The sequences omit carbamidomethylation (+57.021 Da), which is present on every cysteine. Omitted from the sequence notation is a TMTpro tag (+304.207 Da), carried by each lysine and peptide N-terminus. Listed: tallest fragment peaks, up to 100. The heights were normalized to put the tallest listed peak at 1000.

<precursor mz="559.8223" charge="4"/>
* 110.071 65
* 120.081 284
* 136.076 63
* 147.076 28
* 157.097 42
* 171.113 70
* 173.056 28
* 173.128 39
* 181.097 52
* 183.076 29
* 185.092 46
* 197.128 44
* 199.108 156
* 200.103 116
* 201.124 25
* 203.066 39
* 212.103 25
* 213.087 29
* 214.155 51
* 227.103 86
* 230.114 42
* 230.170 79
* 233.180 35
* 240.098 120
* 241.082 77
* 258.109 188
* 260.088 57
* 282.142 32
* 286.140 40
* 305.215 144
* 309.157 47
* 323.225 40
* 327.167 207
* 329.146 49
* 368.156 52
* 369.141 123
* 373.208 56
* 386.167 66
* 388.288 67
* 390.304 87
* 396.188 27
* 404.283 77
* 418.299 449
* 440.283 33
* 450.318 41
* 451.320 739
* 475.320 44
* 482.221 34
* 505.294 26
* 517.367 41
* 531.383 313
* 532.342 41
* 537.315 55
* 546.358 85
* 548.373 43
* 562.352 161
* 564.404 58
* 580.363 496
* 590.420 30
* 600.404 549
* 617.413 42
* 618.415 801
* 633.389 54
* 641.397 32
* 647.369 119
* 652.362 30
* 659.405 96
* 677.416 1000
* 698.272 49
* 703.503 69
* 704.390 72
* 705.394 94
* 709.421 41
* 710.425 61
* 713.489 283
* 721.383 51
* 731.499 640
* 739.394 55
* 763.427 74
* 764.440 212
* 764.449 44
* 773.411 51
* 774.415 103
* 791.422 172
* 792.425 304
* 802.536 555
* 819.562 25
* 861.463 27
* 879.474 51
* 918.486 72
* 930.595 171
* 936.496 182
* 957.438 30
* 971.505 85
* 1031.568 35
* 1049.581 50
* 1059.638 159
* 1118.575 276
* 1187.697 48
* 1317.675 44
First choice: ILSLAQEQIGDSPEK (0.99)
Molecular formula: C86[13C]14H168N20[15N]4O32 | Precursor error: -0.3 ppm | Stretches of unproven order: none
Peak identities: int(SP-CO) 157.097 | int(IG) 171.113 | int(GD) 173.056 | int(LS-CO) 173.128 | int(SP) 185.092 | int(PE-CO) 199.108 | int(AQ) 200.103 | int(LS) 201.124 | int(DS) 203.066 | int(PE) 227.103 | int(QE-CO) 230.114 | int(QE-H2O) 240.098 | int(QE) 258.109 | int(GDS) 260.088 | int(IGD) 286.140 | intact tag 305.215 | int(AQE) 329.146 | int(QEQ-H2O) 368.156 | int(QEQ) 386.167 | a1 390.304 | b1 418.299 | y1 451.320 | b2 531.383 | y2-H2O 562.352 | y2 580.363 | a3 590.420 | b3-H2O 600.404 | b3 618.415 | y3-H2O 659.405 | y3 677.416 | a4 703.503 | b4-H2O 713.489 | b4 731.499 | y4 764.449 | b5 802.536 | y5-H2O 861.463 | y5 879.474 | y6-H2O 918.486 | b6 930.595 | y6 936.496 | y7-H2O 1031.568 | y7 1049.581 | b7 1059.638 | b8 1187.697

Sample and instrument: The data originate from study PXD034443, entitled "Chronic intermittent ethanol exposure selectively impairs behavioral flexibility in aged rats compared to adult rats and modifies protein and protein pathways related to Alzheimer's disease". Sample from Rattus norvegicus. The protease used was trypsin. The spectra were recorded on Q Exactive HF.